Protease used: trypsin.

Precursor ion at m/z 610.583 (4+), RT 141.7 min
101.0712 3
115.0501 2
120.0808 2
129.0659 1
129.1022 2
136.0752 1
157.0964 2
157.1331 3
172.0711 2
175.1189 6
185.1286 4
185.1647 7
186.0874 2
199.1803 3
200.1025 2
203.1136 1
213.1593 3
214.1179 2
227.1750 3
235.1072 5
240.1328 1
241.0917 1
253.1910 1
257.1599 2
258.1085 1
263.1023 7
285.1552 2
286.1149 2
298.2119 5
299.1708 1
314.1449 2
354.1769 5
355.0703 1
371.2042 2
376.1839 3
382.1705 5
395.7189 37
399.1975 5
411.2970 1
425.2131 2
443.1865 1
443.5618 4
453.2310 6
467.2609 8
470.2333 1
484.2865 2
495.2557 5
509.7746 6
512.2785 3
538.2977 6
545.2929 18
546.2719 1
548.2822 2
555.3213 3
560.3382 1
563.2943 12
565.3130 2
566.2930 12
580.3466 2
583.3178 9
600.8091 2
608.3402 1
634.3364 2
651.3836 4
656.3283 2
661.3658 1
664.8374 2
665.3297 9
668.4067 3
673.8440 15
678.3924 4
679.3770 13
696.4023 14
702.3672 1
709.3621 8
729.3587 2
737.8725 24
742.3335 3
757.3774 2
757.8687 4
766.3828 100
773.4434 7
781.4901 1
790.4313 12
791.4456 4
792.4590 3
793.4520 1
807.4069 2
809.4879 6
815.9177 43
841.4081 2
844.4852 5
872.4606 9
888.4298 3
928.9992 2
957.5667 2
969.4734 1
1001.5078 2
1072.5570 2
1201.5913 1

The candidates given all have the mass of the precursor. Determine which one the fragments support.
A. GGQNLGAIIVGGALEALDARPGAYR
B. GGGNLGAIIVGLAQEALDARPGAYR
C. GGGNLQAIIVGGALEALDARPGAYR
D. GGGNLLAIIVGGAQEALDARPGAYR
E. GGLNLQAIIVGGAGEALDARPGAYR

Option: D; peptide: GGGNLLAIIVGGAQEALDARPGAYR.

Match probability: 99%
Annotation: 101.0712 (imm. Q) | 115.0501 (b2) | 129.0659 (int(GA)) | 129.1022 (int(VG-CO)) | 136.0752 (imm. Y) | 157.0964 (int(VG)) | 157.1331 (int(LA-CO)) | 172.0711 (b3) | 175.1189 (y1) | 185.1286 (int(LA)) | 185.1647 (int(IV-CO)) | 186.0874 (int(GGA)) | 199.1803 (int(LL-CO)) | 200.1025 (int(AQ)) | 213.1593 (int(IV)) | 214.1179 (int(VGG)) | 227.1750 (int(LL)) | 235.1072 (int(AY)) | 258.1085 (int(QE)) | 285.1552 (int(GNL)) | 286.1149 (b4) | 298.2119 (int(LLA)) | 314.1449 (int(GGAQ)) | 371.2042 (a5) | 382.1705 (b5-NH3) | 395.7189 (y7²⁺) | 399.1975 (b5) | 411.2970 (int(LLAI)) | 453.2310 (y8²⁺) | 484.2865 (a6) | 495.2557 (b6-NH3) | 509.7746 (y9²⁺) | 512.2785 (b6) | 545.2929 (y10²⁺) | 546.2719 (y5-NH3) | 555.3213 (a7) | 563.2943 (y5) | 565.3130 (b7-H2O) | 566.2930 (b7-NH3) | 583.3178 (b7) | 600.8091 (y11-H2O²⁺) | 664.8374 (y12-H2O²⁺) | 665.3297 (y12-NH3²⁺) | 668.4067 (a8) | 673.8440 (y12²⁺) | 678.3924 (b8-H2O) | 679.3770 (b8-NH3) | 696.4023 (b8) | 702.3672 (y6-NH3) | 709.3621 (y13²⁺) | 729.3587 (y14-NH3²⁺) | 737.8725 (y14²⁺) | 757.3774 (y15-H2O²⁺) | 757.8687 (y15-NH3²⁺) | 766.3828 (y15²⁺) | 781.4901 (a9) | 790.4313 (y7) | 792.4590 (b9-NH3) | 807.4069 (y16-NH3²⁺) | 809.4879 (b9) | 815.9177 (y16²⁺) | 872.4606 (y17²⁺) | 888.4298 (y8-NH3) | 928.9992 (y18²⁺) | 1001.5078 (y9-NH3) | 1072.5570 (y10-NH3) | 1201.5913 (y11-NH3)
Probably mixed in: DFLAGGVAAAISK (2+, m/z 610.34): 263.1023 (b2) | 376.1839 (b3) | 560.3382 (y6) | 844.4852 (y10) | 957.5667 (y11)